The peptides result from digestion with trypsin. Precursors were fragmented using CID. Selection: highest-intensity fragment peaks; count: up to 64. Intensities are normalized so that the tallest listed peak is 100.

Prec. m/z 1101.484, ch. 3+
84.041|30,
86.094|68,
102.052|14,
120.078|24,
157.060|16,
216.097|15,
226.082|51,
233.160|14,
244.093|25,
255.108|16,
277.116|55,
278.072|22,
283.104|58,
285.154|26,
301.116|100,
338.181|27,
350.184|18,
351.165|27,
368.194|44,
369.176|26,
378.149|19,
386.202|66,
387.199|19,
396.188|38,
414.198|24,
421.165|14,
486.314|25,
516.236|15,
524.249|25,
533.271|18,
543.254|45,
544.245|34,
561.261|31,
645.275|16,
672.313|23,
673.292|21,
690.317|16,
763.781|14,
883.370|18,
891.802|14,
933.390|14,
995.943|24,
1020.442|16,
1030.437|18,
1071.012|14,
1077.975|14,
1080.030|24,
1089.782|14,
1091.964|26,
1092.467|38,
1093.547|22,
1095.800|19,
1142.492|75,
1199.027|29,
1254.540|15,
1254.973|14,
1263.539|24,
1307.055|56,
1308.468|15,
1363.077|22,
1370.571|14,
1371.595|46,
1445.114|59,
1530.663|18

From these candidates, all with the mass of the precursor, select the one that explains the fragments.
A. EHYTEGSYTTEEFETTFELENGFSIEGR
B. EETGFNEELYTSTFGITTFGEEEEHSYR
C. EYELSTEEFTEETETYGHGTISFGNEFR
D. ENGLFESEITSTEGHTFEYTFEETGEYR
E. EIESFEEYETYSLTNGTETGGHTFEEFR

The peptide is ENGLFESEITSTEGHTFEYTFEETGEYR (D). Looking at matched b and y ions, we get 1 for A, 1 for B, 0 for C, 17 for D and 1 for E.

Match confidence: 99%
Labelled peaks:
imm(L/I): 86.094
a2: 216.097
b2-H2O: 226.082
b2: 244.093
internal-FE: 277.116
b3-H2O: 283.104
internal-NGL: 285.154
b3: 301.116
y2: 338.181
a4: 386.202
b4-H2O: 396.188
b4: 414.198
y4: 524.249
a5: 533.271
b5-H2O: 543.254
b5-NH3: 544.245
b5: 561.261
b6-NH3: 673.292
b6: 690.317
y7: 883.370
y15++: 933.390
b18-H2O++: 995.943
y8: 1030.437
b19-NH3++: 1077.975
y18++: 1091.964
y18++ iso1: 1092.467
p-NH3+++: 1095.800
y19++: 1142.492
y20++: 1199.027
y21-H2O++: 1254.540
y21++: 1263.539
y22++: 1307.055
y23-NH3++: 1363.077
y23++: 1371.595
y24++: 1445.114